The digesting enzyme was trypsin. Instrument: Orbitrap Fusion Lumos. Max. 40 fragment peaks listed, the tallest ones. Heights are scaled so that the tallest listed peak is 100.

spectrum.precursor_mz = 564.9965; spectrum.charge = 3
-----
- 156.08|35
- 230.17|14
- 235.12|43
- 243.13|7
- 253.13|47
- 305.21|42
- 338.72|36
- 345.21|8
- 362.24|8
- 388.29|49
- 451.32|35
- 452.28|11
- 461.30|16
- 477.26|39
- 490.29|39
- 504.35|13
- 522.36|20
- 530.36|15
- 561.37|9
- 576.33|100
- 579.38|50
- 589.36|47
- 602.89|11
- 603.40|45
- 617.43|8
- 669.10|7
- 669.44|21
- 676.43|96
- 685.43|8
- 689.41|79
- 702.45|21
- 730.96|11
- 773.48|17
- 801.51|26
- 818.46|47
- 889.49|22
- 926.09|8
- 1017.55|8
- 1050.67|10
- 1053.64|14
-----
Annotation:
mz,ion
451.32,y1 +K(+304.21)
522.36,y2 +A
579.38,y3 +G
676.43,y4 +P
338.72,y4++
362.24,b1 +(+304.21)-G
477.26,b2 +D
576.33,b3 +V
689.41,b4 +L
818.46,b5 +E
889.49,b6 +A
1017.55,b7 +Q
504.35,y2-H2O
561.37,y3-H2O
243.13,int LE
305.21,intact tag
Interpretation: (+304.21)-GDVLEAQPGAK(+304.21) (high)
Monoisotopic mass: 1691.9703 Da
Intensity explained: 54%
Neutral mass: 1691.968 Da
Residues the ladder does not order: none